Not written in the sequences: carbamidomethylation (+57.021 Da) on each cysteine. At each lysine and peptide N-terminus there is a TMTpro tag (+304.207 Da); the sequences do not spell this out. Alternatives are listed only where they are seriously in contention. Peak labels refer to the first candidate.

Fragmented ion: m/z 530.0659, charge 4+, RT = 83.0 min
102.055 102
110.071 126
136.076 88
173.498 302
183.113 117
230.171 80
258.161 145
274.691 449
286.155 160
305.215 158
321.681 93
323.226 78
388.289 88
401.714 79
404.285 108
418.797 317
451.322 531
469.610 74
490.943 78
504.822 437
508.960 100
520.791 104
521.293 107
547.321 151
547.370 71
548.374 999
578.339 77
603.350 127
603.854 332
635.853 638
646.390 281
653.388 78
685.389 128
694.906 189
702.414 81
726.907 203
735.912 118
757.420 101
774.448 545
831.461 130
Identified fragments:
y2	548.374
b6²⁺	635.853
y1	451.322
y2²⁺	274.691
b4²⁺	504.822
b2²⁺	418.797
b8-H2O²⁺	726.907
tag ion	305.215
b7²⁺	685.389
b8²⁺	735.912
b1	404.285
b5²⁺	578.339
Best candidate: VKGDM[Oxidation]DVTVPK (prob. 0.99)
Chemical formula: C75[13C]21H164N16[15N]6O27S | Calculated mass: 2116.2384 Da | Error: -1.8 ppm | Bonds covered: 9 of 10 | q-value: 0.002 | From protein: AHNAK nucleoprotein (Ahnak, E9Q616) | Neutral mass: 2116.234 Da

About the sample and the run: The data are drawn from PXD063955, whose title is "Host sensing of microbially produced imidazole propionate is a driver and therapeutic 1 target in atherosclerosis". Species sampled: Mus musculus. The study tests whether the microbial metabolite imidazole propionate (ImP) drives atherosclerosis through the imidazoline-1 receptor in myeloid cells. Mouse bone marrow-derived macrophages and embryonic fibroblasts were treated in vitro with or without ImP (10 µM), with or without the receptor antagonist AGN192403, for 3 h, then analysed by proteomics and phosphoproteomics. Protease used: trypsin. Which instrument and fragmentation? Orbitrap Fusion and HCD.